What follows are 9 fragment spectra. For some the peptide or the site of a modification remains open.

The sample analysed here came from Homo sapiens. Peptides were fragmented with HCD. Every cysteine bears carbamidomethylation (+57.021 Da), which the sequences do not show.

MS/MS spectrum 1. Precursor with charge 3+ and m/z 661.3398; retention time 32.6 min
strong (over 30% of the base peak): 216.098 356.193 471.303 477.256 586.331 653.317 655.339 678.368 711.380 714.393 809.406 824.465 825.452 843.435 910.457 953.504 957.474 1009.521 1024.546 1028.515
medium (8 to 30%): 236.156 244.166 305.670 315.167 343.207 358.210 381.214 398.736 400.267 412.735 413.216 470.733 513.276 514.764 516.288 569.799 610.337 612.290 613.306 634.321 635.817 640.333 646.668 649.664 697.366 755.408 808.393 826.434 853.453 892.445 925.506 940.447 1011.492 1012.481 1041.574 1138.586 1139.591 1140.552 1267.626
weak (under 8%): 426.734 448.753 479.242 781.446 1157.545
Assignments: 244.166 is y(2); 400.267 is y(3); 471.303 is y(4); 236.156 is y(4)^2+; 586.331 is y(5); 714.393 is y(6); 843.435 is y(7); 957.474 is y(8); 479.242 is y(8)^2+; 1028.515 is y(9); 514.764 is y(9)^2+; 1157.545 is y(10); 635.817 is y(11)^2+; 711.380 is b(6); 356.193 is b(6)^2+; 824.465 is b(7); 412.735 is b(7)^2+; 953.504 is b(8); 477.256 is b(8)^2+; 1024.546 is b(9); 1138.586 is b(10); 569.799 is b(10)^2+; 1267.626 is b(11); 634.321 is b(11)^2+; 697.366 is y(6)-NH3; 413.216 is y(7)-H2O^2+; 940.447 is y(8)-NH3; 470.733 is y(8)-NH3^2+; 1011.492 is y(9)-NH3; 925.506 is a(8); 655.339 is precursor-NH3^3+; 513.276 is int LRQD; 1139.591 is b(10) isotope
Sequences that fit:
#1 TPLRQDLEANEQDARPK as its M+1 isotope | 90%
Modified residues: none
Calculated monoisotopic mass: 1980.0025 Da
Order not fixed by the main ion series: T1-D6, P16-K17

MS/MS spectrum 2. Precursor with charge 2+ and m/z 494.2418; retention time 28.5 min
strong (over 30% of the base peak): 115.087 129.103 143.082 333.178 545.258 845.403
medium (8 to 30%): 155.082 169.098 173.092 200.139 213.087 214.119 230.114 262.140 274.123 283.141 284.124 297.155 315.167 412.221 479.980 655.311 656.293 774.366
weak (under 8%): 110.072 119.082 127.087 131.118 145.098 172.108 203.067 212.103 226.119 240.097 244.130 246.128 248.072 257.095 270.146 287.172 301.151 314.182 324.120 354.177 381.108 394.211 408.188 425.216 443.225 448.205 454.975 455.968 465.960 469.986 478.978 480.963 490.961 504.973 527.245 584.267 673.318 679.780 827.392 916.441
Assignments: 262.140 is y(2); 333.178 is y(3); 448.205 is y(4); 545.258 is y(5); 673.318 is y(6); 774.366 is y(7); 845.403 is y(8); 916.441 is y(9); 143.082 is b(2); 214.119 is b(3); 315.167 is b(4); 443.225 is b(5); 655.311 is b(7); 244.130 is y(2)-H2O; 527.245 is y(5)-H2O; 656.293 is y(6)-NH3; 827.392 is y(8)-H2O; 297.155 is b(4)-H2O; 425.216 is b(5)-H2O; 115.087 is a(2); 287.172 is a(4); 145.098 is int AT-CO; 155.082 is int AT-H2O; 173.092 is int AT; 200.139 is int AK; 212.103 is int TQ-H2O; 213.087 is int PD; 226.119 is int QP; 230.114 is int TQ; 283.141 is int ATQ-H2O; 284.124 is int PDA; 301.151 is int ATQ; 412.221 is int PDAK
Sequences that fit:
#1 AAATQPDAKD | 99%
Modified residues: none
Calculated monoisotopic mass: 986.4669 Da
Mass error: +2.2 ppm
Order not fixed by the main ion series: K9-D10

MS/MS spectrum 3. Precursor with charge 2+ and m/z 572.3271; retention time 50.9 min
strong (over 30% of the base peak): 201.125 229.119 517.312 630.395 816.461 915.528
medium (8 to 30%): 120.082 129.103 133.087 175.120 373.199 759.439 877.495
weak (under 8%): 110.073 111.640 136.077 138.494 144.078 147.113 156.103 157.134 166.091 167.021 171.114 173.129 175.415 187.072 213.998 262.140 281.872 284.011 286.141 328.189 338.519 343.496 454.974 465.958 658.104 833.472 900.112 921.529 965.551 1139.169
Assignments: 147.113 is y(1); 262.140 is y(2); 517.312 is y(4); 630.395 is y(5); 759.439 is y(6); 816.461 is y(7); 915.528 is y(8); 229.119 is b(2); 328.189 is b(3); 129.103 is y(1)-H2O; 201.125 is a(2); 187.072 is int GE; 286.141 is int VGE
Sequences that fit:
#1 DIVGELVRN(+0.98)K | 55%
#2 DLVGELGTALR | 45%

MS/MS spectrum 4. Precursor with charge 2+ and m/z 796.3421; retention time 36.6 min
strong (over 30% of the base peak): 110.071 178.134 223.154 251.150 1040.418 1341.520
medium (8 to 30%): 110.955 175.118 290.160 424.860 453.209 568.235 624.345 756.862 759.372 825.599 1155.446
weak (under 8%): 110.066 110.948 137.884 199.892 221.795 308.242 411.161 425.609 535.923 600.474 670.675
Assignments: 175.118 is y(1); 453.209 is y(3); 568.235 is y(4); 1040.418 is y(9); 1155.446 is y(10); 1341.520 is y(11); 251.150 is b(2); 223.154 is a(2); 110.071 is H immonium
Sequences that fit:
#1 HIWDTAGQDDYDR | 99%
Modified residues: none
Calculated monoisotopic mass: 1590.6699 Da
Mass error: -0.2 ppm
Order not fixed by the main ion series: H1-I2, T5-D9, Y11-D12

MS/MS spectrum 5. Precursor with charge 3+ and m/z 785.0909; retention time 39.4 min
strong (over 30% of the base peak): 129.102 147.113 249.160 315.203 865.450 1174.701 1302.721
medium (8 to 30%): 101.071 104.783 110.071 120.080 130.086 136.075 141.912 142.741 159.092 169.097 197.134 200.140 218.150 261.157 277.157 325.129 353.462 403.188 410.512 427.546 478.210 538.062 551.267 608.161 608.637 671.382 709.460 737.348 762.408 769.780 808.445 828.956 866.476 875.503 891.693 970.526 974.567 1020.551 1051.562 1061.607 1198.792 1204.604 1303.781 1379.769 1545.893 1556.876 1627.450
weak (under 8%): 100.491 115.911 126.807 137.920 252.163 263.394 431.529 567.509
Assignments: 147.113 is y(1); 218.150 is y(2); 315.203 is y(3); 671.382 is y(6); 808.445 is y(7); 865.450 is y(8); 277.157 is b(2); 1302.721 is b(11); 129.102 is y(1)-H2O; 130.086 is y(1)-NH3; 200.140 is y(2)-H2O; 249.160 is a(2); 169.097 is int PA; 101.071 is Q immonium; 110.071 is H immonium; 136.075 is Y immonium; 159.092 is W immonium
Sequences that fit:
#1 YINSRQLVSLQWGHQEVPAK | 90%
Modified residues: none
Calculated monoisotopic mass: 2352.2339 Da
Mass error: +7.2 ppm
Order not fixed by the main ion series: Y1-I2, N3-Q11, Q15-V17

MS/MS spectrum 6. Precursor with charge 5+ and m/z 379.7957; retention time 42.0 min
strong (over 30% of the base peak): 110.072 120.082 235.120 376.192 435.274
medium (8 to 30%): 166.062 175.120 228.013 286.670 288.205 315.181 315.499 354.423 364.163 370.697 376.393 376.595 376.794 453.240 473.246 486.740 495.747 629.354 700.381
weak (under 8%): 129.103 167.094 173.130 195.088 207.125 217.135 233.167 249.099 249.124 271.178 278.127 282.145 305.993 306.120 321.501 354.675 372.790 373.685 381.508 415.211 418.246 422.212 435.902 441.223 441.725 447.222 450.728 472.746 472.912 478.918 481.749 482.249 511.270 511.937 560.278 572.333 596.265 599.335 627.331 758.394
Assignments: 175.120 is y(1); 288.205 is y(2); 435.274 is y(3); 572.333 is y(4); 286.670 is y(4)^2+; 629.354 is y(5); 315.181 is y(5)^2+; 758.394 is y(6); 453.240 is y(7)^2+; 435.902 is y(10)^3+; 478.918 is y(11)^3+; 511.270 is y(12)^3+; 235.120 is b(2); 364.163 is b(3); 373.685 is b(6)^2+; 422.212 is b(7)^2+; 495.747 is b(8)^2+; 271.178 is y(2)-NH3; 418.246 is y(3)-NH3; 370.697 is y(6)-H2O^2+; 486.740 is b(8)-H2O^2+; 560.278 is b(9)-H2O^2+; 207.125 is a(2); 376.192 is precursor-H2O^5+; 376.393 is precursor-NH3^5+; 167.094 is int GH-CO; 195.088 is int GH; 627.331 is int PERPF; 110.072 is H immonium; 120.082 is F immonium; 376.595 is precursor-NH3^5+ isotope; 376.794 is precursor-NH3^5+ 2nd isotope
Sequences that fit:
#1 PHEPERPFFEGHFLR | 99%
Modified residues: none
Calculated monoisotopic mass: 1893.9275 Da
Mass error: +7.7 ppm
Order not fixed by the main ion series: P1-H2

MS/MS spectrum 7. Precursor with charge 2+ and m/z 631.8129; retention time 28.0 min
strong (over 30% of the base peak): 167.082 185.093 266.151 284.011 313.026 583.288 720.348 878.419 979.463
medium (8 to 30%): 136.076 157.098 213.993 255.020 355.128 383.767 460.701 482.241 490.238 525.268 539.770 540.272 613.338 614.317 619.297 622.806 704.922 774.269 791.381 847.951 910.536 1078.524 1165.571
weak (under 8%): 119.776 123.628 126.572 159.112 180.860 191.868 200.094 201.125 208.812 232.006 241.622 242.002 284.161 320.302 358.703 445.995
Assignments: 482.241 is y(4); 619.297 is y(5); 720.348 is y(6); 791.381 is y(7); 878.419 is y(8); 979.463 is y(9); 490.238 is y(9)^2+; 1078.524 is y(10); 539.770 is y(10)^2+; 1165.571 is y(11); 583.288 is y(11)^2+; 185.093 is b(2); 284.161 is b(3); 167.082 is b(2)-H2O; 266.151 is b(3)-H2O; 525.268 is b(6)-H2O; 157.098 is a(2); 622.806 is precursor-H2O^2+; 201.125 is int VT; 136.076 is Y immonium; 540.272 is y(10)^2+ isotope
Sequences that fit:
#1 PSVTSATHSGYR | 99%
Modified residues: none
Calculated monoisotopic mass: 1261.6051 Da
Mass error: +4.9 ppm
Order not fixed by the main ion series: S9-R12

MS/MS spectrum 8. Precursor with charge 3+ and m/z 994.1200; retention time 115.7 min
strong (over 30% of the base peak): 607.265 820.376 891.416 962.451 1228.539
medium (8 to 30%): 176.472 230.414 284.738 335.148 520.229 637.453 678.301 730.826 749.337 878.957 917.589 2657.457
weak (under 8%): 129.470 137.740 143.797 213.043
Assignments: 335.148 is y(2); 520.229 is y(4); 607.265 is y(5); 678.301 is y(6); 749.337 is y(7); 820.376 is y(8); 891.416 is y(9); 962.451 is y(10)
Sequences that fit:
#1 (+43.01)-MDGLRADGGGAGGAPASSSSSSVAAAAASGQCR | 90%
Modified residues: carbamylation on the N-terminus
Calculated monoisotopic mass: 2979.3159 Da
Mass error: +7.5 ppm
Order not fixed by the main ion series: M1-V23, G30-Q31, C32-R33

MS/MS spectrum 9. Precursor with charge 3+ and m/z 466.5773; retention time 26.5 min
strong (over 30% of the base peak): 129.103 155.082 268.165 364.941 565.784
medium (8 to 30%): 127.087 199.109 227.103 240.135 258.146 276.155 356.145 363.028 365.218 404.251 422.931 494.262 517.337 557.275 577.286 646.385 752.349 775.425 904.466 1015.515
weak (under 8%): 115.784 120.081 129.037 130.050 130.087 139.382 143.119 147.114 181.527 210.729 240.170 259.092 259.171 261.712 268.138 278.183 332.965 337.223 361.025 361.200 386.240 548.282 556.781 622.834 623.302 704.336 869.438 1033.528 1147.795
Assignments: 147.114 is y(1); 276.155 is y(2); 404.251 is y(3); 517.337 is y(4); 259.171 is y(4)^2+; 646.385 is y(5); 775.425 is y(6); 904.466 is y(7); 565.784 is y(9)^2+; 155.082 is b(2); 268.165 is b(3); 365.218 is b(4); 494.262 is b(5); 623.302 is b(6); 752.349 is b(7); 129.103 is y(1)-H2O; 130.087 is y(1)-NH3; 258.146 is y(2)-H2O; 386.240 is y(3)-H2O; 556.781 is y(9)-H2O^2+; 557.275 is y(9)-NH3^2+; 127.087 is a(2); 240.170 is a(3); 337.223 is a(4); 199.109 is int PE-CO; 227.103 is int PE; 259.092 is int EE; 356.145 is int PEE
Sequences that fit:
#1 PGLPEEEEIKEK | 99%
Modified residues: none
Calculated monoisotopic mass: 1396.7086 Da
Mass error: +1.1 ppm
Order not fixed by the main ion series: P1-G2